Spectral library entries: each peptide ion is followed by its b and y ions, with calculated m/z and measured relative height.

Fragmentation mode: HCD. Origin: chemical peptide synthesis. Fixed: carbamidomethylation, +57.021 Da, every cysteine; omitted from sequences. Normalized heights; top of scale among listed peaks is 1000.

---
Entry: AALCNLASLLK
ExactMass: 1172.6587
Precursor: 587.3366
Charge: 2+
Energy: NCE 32
mzs: [918.508, 758.477, 531.350, 1031.592, 143.081, 644.434, 460.313, 147.113, 459.758, 516.299, 260.197, 256.166, 373.281, 643.323, 1102.629, 530.239, 416.196]
intensities: [1000, 724, 400, 278, 261, 235, 229, 194, 182, 179, 162, 160, 82, 42, 27, 22, 21]
ion: ["y8+", "y7+", "y5+", "y9+", "b2+", "y6+", "y4+", "y1+", "y8++", "y9++", "y2+", "b3+", "y3+", "b6+", "y10+", "b5+", "b4+"]

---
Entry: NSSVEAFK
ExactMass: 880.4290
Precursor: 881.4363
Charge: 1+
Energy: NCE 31
mzs: [494.261, 365.218, 588.262, 147.113, 294.181, 517.225, 680.361, 202.082, 593.329, 289.114, 388.183, 735.331]
intensities: [1000, 972, 708, 550, 485, 420, 409, 315, 268, 261, 246, 208]
ion: ["y4+", "y3+", "b6+", "y1+", "y2+", "b5+", "y6+", "b2+", "y5+", "b3+", "b4+", "b7+"]

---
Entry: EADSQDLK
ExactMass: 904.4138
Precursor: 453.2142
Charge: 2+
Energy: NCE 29
mzs: [705.341, 590.314, 260.197, 147.113, 375.224, 503.282, 776.378, 295.661, 201.087]
intensities: [1000, 909, 781, 734, 521, 313, 120, 72, 58]
ion: ["y6+", "y5+", "y2+", "y1+", "y3+", "y4+", "y7+", "y5++", "b2+"]

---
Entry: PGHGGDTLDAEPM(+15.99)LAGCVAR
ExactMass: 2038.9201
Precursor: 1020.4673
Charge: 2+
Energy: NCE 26
mzs: [943.430, 1050.449, 990.486, 521.210, 850.369, 1190.566, 1519.724, 292.140, 1305.593, 921.406, 735.342, 175.119]
intensities: [1000, 807, 799, 539, 510, 429, 217, 194, 185, 172, 134, 118]
ion: ["y18++", "b11+", "y9+", "b6+", "b9+", "y11+", "y14+", "b3+", "y12+", "b10+", "b8+", "y1+"]

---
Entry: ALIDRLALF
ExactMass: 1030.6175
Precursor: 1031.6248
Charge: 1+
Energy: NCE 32
mzs: [619.393, 569.341, 866.546, 753.462, 298.213, 185.128, 682.425, 413.239, 734.420, 960.588]
intensities: [1000, 455, 396, 197, 140, 131, 72, 51, 49, 43]
ion: ["y5+", "b5+", "b8+", "b7+", "b3+", "b2+", "b6+", "b4+", "y6+", "y8+"]

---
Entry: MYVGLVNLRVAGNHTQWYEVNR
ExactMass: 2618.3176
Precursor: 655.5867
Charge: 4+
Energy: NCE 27
mzs: [775.745, 742.722, 295.111, 830.100, 866.416, 680.336, 994.474, 686.021, 1095.522, 762.909, 647.337, 723.715, 1028.527, 1113.580, 813.433, 652.998, 175.119, 517.273, 394.180, 388.230, 289.162]
intensities: [1000, 797, 378, 279, 131, 94, 82, 82, 75, 72, 72, 52, 46, 45, 40, 36, 32, 30, 29, 26, 19]
ion: ["y20+++", "y19+++", "b2+", "y21+++", "y6+", "y5+", "y7+", "y17+++", "y8+", "b14++", "b17+++", "y18+++", "y17++", "y19++", "b15++", "y16+++", "y1+", "y4+", "b3+", "y3+", "y2+"]

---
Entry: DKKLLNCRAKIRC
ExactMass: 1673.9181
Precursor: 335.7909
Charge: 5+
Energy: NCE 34
mzs: [335.150, 539.274, 482.252, 448.234, 595.816, 402.237, 179.048, 397.546, 359.852, 244.129, 647.366, 652.358, 576.329, 372.224, 485.308, 321.837, 435.241, 200.136, 550.306, 324.187, 288.668, 367.206, 343.527]
intensities: [1000, 976, 435, 294, 283, 184, 151, 140, 116, 79, 72, 61, 55, 48, 44, 40, 29, 22, 22, 20, 17, 15, 13]
ion: ["y2+", "y8++", "y7++", "y3+", "y9++", "y6++", "y1+", "y9+++", "y8+++", "b2+", "y5+", "y10++", "y4+", "b3+", "b4+", "y7+++", "y10+++", "b5+++", "b9++", "y5++", "y4++", "b9+++", "b8+++"]

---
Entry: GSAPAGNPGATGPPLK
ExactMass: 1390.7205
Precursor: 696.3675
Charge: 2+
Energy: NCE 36
mzs: [837.483, 454.302, 1008.547, 511.324, 1079.584, 612.372, 588.822, 740.430, 1176.637, 419.245, 951.526, 683.409, 357.250, 147.113, 384.188, 313.151, 555.252, 145.061, 624.341, 260.197, 216.098]
intensities: [1000, 315, 264, 210, 164, 149, 149, 122, 116, 107, 79, 70, 48, 36, 30, 25, 19, 18, 16, 14, 6]
ion: ["y9+", "y4+", "y11+", "y5+", "y12+", "y6+", "y13++", "y8+", "y13+", "y9++", "y10+", "y7+", "y3+", "y1+", "b5+", "b4+", "b7+", "b2+", "y14++", "y2+", "b3+"]

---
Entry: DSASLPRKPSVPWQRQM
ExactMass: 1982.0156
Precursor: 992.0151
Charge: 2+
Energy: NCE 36
mzs: [934.502, 1128.562, 845.409, 853.460, 755.409, 361.135, 855.467, 855.468, 1138.621, 917.490, 1256.657, 727.373, 274.103, 203.066, 434.218, 811.951, 562.277, 890.986, 944.477, 775.410, 748.356, 278.117, 1031.509, 474.219, 628.832, 952.521, 1421.754, 711.380]
intensities: [1000, 250, 238, 213, 176, 165, 124, 124, 114, 82, 74, 65, 56, 51, 49, 48, 37, 31, 30, 22, 19, 19, 18, 15, 14, 13, 13, 10]
ion: ["y16++", "y9+", "y6+", "b15++", "y12++", "b4+", "y14++", "b8+", "b11+", "b16++", "y10+", "b7+", "b3+", "b2+", "y3+", "y13++", "y4+", "y15++", "y7+", "b14++", "y5+", "y2+", "y8+", "b5+", "y10++", "b9+", "b13+", "b13++"]

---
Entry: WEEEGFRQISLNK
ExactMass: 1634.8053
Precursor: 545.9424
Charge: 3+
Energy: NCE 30
mzs: [660.849, 725.370, 596.328, 531.806, 261.156, 147.113, 461.272, 316.129, 745.357, 429.761, 574.356, 374.240, 503.296, 688.336]
intensities: [1000, 972, 356, 298, 246, 176, 173, 110, 52, 38, 35, 35, 34, 17]
ion: ["y11++", "y12++", "y10++", "y9++", "y2+", "y1+", "y4+", "b2+", "b12++", "y7++", "y5+", "y3+", "y8++", "b11++"]